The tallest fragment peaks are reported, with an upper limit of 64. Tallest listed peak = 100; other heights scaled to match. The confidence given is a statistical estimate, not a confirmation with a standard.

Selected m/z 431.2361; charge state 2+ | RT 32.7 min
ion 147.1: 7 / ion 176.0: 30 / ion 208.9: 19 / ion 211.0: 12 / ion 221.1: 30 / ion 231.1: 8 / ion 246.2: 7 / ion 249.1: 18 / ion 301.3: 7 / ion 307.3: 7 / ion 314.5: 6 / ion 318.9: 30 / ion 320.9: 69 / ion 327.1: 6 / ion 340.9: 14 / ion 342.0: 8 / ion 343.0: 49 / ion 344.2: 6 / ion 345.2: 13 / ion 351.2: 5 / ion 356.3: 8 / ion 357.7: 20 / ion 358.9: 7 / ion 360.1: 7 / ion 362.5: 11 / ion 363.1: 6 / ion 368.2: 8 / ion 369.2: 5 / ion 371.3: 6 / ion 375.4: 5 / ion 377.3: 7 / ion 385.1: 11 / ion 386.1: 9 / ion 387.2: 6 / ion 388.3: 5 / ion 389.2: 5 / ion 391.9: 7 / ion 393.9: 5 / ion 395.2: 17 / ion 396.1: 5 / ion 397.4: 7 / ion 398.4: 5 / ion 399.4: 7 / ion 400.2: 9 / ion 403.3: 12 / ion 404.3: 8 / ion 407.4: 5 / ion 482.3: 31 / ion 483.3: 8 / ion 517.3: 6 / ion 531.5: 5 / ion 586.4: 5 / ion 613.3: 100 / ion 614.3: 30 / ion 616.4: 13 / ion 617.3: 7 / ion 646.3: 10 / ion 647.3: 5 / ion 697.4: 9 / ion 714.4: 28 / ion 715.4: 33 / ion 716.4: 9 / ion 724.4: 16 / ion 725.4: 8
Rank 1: FTMHVVK (prob. 99%)
Cleavages seen: 6 of 6 | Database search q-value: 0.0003 | Stretches of unproven order: none
Fragment ions: y1 at 147.1 | a2 at 221.1 | b2-H2O at 231.1 | y2 at 246.2 | b2 at 249.1 | y3 at 345.2 | y6++ at 357.7 | y4 at 482.3 | y4 isotope at 483.3 | b4 at 517.3 | y5 at 613.3 | y5 isotope at 614.3 | b5 at 616.4 | b5 isotope at 617.3 | y6-NH3 or b6-H2O at 697.4 | y6 at 714.4 | b6 at 715.4 | b6 isotope at 716.4

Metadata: The analysed material came from Trypanosoma cruzi Dm28c. Experimental condition: strain: Dm28c; genotype: wild type. Enzyme used for proteolysis: trypsin. Data were collected on LTQ Orbitrap XL ETD. Fragments were measured at unit resolution, so match them within 0.5 m/z.